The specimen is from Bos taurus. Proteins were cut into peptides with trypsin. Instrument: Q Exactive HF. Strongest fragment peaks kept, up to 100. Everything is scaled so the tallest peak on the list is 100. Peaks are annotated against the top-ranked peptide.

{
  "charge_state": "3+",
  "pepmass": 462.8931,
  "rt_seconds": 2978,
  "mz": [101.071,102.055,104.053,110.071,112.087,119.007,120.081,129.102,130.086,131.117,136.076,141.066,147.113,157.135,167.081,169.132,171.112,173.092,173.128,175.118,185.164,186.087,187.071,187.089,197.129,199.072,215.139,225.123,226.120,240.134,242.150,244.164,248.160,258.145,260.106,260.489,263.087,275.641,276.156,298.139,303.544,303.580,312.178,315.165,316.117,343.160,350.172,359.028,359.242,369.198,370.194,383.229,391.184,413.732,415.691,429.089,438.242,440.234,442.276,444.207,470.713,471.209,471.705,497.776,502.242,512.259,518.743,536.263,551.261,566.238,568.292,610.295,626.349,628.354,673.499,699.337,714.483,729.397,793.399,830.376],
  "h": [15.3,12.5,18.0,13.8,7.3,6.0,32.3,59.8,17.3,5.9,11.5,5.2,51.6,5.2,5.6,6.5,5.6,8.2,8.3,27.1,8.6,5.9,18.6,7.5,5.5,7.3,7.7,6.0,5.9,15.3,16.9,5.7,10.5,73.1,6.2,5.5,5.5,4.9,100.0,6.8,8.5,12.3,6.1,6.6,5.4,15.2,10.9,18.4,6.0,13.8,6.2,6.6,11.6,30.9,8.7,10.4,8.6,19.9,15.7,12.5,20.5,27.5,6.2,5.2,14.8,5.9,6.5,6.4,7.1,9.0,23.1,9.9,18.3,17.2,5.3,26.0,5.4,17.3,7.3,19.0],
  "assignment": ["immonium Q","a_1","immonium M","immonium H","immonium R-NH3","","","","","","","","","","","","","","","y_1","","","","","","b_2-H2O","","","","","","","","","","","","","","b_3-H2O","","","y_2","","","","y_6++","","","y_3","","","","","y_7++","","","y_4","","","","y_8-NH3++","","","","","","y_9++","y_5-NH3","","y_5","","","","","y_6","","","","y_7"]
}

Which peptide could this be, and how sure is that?
- ESVLQMMQAGHR, 0.99

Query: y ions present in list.
y1, y2, y3, y4, y5, y6, y7 and y9.